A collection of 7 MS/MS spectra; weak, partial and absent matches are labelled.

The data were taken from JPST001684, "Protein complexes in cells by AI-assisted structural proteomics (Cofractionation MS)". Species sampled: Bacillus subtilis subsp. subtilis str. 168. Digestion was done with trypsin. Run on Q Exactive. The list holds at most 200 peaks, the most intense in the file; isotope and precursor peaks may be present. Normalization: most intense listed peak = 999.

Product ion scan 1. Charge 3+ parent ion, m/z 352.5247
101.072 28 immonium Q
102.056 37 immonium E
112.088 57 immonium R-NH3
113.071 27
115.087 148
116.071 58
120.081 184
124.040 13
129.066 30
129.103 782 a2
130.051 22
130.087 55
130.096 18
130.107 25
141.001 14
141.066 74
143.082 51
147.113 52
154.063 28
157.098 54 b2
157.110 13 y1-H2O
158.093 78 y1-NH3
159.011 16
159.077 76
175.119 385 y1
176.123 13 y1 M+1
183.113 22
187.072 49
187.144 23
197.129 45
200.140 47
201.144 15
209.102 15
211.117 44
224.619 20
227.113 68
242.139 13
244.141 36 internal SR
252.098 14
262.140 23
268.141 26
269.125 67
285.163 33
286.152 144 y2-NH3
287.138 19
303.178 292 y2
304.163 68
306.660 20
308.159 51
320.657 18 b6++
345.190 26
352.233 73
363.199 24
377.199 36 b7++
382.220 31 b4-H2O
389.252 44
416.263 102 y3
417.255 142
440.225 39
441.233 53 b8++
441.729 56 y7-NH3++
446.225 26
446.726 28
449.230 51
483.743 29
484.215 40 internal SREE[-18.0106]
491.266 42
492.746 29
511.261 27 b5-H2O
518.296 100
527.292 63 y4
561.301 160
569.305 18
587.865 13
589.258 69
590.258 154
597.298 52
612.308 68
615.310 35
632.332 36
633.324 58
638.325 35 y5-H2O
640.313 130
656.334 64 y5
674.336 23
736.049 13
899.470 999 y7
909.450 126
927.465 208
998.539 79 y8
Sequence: GVSREE[-18.0106]IQR (tentative, 40%) / GVSRE[-18.0106]EIQR (speculative, 35%) / GVS[-18.0106]REEIQR (speculative, 10%)

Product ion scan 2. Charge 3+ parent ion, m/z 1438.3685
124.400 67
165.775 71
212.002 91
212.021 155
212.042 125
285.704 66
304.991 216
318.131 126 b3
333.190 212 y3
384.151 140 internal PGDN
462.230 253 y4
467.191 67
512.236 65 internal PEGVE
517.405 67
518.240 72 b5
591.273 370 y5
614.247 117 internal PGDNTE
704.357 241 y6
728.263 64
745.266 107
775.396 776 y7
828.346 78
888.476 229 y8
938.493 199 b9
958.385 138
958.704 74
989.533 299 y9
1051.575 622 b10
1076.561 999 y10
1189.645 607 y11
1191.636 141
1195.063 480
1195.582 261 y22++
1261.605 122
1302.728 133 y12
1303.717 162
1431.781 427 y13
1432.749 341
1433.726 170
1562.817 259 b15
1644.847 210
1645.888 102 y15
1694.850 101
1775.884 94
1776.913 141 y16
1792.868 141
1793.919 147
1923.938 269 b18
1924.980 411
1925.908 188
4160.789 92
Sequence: TTDVTGIIHLPEGVEMVMPGDNTEMN[+0.9840]VELISTIAIEEGTR (good, 85%)

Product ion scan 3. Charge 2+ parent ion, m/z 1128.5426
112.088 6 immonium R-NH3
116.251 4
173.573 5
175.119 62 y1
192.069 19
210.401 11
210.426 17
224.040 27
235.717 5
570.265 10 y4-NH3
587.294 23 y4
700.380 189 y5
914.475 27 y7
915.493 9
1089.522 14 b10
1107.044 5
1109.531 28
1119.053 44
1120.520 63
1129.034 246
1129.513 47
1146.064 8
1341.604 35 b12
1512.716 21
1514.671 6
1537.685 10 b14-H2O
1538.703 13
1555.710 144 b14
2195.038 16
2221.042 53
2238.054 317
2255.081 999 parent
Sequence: QTAAYGHFGRHDVDLPWER isolated at M+1 (good, 90%)

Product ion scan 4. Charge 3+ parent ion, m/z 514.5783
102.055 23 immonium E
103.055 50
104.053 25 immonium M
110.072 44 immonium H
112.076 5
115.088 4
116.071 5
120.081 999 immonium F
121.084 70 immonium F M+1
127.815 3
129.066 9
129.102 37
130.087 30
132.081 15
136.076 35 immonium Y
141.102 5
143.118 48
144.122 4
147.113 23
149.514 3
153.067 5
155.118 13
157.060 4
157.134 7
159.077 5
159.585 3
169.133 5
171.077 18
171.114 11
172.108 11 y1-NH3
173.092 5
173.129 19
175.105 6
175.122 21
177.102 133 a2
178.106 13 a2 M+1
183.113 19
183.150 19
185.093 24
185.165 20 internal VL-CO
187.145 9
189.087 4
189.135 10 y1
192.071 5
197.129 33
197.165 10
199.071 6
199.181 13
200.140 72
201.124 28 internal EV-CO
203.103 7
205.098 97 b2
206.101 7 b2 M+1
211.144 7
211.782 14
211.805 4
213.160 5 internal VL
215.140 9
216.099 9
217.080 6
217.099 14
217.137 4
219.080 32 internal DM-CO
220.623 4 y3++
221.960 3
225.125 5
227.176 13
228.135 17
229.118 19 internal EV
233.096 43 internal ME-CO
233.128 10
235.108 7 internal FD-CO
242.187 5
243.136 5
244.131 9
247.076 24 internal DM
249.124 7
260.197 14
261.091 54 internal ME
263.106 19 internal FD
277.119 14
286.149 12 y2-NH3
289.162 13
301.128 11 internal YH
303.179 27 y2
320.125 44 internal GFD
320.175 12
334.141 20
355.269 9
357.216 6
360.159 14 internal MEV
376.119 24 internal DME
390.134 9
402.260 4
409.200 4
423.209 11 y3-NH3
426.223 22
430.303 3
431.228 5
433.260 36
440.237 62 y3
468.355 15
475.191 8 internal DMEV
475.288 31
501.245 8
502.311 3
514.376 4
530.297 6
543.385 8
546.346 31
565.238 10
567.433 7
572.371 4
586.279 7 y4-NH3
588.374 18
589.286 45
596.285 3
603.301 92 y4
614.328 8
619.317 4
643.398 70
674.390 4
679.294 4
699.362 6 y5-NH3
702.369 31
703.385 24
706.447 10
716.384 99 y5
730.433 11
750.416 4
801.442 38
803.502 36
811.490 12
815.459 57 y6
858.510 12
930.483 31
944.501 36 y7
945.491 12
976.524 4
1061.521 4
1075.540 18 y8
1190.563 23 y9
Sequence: FGFDMEVLYHNR[+14.0157] (good, 85%)

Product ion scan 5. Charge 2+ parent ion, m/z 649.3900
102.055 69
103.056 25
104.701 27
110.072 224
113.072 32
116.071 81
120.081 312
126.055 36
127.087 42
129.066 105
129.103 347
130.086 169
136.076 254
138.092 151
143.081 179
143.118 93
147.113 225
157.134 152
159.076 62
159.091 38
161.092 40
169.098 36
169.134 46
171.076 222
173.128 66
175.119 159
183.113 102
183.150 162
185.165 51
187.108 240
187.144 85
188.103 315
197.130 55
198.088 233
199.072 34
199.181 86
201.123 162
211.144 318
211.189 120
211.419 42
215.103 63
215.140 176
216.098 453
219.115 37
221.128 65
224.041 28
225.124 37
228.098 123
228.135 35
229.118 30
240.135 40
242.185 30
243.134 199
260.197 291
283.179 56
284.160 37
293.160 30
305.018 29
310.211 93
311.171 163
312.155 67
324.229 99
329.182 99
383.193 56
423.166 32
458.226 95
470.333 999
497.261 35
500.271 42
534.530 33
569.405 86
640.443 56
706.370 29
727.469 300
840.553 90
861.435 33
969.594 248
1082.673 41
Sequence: unknown

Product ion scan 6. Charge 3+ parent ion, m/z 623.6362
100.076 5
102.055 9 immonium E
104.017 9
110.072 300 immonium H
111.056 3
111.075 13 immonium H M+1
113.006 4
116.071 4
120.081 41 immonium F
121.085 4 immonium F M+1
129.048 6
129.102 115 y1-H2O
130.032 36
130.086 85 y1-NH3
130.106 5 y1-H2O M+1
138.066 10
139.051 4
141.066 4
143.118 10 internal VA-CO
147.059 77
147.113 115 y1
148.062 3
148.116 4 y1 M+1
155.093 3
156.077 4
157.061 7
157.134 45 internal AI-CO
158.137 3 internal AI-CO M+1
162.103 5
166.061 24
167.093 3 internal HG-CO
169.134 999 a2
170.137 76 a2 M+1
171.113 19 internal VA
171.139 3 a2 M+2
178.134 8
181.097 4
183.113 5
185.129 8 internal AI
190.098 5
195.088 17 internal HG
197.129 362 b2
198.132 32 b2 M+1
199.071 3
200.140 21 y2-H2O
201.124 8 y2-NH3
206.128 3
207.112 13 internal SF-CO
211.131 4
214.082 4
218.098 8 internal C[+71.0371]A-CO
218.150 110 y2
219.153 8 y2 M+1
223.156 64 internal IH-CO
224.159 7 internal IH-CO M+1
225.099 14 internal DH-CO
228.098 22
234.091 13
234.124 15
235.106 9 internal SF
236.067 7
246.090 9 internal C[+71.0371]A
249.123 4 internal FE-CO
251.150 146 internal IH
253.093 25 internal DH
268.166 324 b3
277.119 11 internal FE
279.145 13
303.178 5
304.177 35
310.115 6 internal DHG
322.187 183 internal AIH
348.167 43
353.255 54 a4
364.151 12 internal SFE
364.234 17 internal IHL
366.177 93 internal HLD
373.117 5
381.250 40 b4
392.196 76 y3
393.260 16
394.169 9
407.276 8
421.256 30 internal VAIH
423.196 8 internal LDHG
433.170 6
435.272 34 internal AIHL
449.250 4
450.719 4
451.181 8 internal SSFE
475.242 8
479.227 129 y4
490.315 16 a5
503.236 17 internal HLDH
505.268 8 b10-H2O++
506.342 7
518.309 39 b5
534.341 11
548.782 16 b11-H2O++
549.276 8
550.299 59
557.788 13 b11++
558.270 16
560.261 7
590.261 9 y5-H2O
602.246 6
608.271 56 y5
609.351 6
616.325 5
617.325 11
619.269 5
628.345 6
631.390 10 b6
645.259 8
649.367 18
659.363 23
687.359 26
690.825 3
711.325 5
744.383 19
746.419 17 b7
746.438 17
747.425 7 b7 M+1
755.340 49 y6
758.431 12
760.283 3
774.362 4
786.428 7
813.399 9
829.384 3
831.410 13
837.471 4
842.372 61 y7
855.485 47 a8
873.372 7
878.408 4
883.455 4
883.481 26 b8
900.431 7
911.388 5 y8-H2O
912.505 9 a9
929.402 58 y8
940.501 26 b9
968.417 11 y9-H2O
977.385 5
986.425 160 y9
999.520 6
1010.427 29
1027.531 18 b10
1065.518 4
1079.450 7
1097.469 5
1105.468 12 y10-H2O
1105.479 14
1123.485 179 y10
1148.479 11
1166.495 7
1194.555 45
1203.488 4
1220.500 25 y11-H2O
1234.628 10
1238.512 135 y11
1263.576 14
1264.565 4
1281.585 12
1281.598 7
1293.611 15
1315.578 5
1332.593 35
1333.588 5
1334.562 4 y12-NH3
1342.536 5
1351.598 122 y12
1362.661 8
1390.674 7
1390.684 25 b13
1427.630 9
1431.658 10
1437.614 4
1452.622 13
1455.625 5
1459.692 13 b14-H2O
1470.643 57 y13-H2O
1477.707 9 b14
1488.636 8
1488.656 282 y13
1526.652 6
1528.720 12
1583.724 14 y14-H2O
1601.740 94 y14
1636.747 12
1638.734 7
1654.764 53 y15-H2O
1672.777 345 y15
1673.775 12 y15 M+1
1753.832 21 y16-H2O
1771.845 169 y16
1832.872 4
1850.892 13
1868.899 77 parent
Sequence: PVAIHLDHGSSFESC[+71.0371]AK (good, 90%)

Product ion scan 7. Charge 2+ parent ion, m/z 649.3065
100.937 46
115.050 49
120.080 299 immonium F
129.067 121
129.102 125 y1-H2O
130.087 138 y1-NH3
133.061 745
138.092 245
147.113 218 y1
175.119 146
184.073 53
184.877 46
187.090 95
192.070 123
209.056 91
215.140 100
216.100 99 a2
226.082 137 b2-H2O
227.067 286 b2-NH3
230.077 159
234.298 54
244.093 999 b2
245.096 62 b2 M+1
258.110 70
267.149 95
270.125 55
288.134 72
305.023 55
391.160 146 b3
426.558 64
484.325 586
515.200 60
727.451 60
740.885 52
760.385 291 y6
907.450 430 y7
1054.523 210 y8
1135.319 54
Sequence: DQFFE[+14.0157]QNEVK (speculative, 20%) / DQFFEQNE[+14.0157]VK (speculative, 20%)